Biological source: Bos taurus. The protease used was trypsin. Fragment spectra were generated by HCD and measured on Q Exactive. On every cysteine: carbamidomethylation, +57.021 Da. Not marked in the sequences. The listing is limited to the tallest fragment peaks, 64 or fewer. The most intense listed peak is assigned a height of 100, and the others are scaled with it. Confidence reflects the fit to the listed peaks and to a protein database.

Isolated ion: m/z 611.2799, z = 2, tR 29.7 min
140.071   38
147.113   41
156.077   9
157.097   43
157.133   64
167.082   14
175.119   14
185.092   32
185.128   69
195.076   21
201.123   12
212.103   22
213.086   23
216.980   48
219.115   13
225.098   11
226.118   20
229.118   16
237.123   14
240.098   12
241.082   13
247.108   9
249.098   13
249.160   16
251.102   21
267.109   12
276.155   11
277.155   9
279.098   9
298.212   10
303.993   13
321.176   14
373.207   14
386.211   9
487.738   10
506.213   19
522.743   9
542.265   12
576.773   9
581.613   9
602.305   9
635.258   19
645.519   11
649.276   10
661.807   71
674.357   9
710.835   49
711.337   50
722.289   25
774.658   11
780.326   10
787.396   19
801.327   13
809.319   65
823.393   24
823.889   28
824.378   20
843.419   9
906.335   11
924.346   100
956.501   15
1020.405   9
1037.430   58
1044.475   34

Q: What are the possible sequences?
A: ALLDSSENCGR (almost certain)

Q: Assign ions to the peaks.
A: 175.119 = y1 +R | 506.213 = y4 +NCG | 635.258 = y5 +E | 722.289 = y6 +S | 809.319 = y7 +S | 924.346 = y8 +D | 1037.430 = y9 +L | 185.128 = b2 +AL | 298.212 = b3 +L | 906.335 = y8-H2O | 1020.405 = y9-NH3 | 157.133 = a2